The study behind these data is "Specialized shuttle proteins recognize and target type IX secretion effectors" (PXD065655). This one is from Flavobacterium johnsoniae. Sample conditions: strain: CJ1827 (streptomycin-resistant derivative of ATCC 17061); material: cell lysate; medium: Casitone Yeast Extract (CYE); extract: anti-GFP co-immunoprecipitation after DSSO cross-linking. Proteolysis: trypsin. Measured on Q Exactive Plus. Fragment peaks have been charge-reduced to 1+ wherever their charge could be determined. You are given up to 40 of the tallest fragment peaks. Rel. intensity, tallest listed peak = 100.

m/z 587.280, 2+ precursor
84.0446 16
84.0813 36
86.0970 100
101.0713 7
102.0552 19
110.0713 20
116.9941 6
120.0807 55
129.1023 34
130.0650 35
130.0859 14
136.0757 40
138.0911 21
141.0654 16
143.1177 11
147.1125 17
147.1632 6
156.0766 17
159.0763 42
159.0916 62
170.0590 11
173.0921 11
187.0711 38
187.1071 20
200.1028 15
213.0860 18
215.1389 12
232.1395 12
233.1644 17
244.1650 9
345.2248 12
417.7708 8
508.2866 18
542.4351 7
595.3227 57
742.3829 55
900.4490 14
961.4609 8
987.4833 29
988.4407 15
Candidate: GESGTFSYLGR
Probability: 0.99
Molecular formula: C51H76N14O18; Calculated mass: 1172.5462 Da; Matched intensity: 53%; Cleavages seen: 7 of 10
Marked peaks:
84.0446 16 imm(E-H2O)
84.0813 36 n/a
86.0970 100 imm(L/I)
101.0713 7 n/a
102.0552 19 imm(E)
110.0713 20 n/a
116.9941 6 n/a
120.0807 55 imm(F)
129.1023 34 n/a
130.0650 35 n/a
130.0859 14 n/a
136.0757 40 imm(Y)
138.0911 21 n/a
141.0654 16 n/a
143.1177 11 n/a
147.1125 17 n/a
147.1632 6 n/a
156.0766 17 n/a
159.0763 42 a2+
159.0916 62 n/a
170.0590 11 n/a
173.0921 11 n/a
187.0711 38 b2+
187.1071 20 n/a
200.1028 15 n/a
213.0860 18 n/a
215.1389 12 n/a
232.1395 12 y2+
233.1644 17 n/a
244.1650 9 n/a
345.2248 12 y3+
417.7708 8 n/a
508.2866 18 y4+
542.4351 7 n/a
595.3227 57 y5+
742.3829 55 y6+
900.4490 14 y8+
961.4609 8 n/a
987.4833 29 y9+
988.4407 15 n/a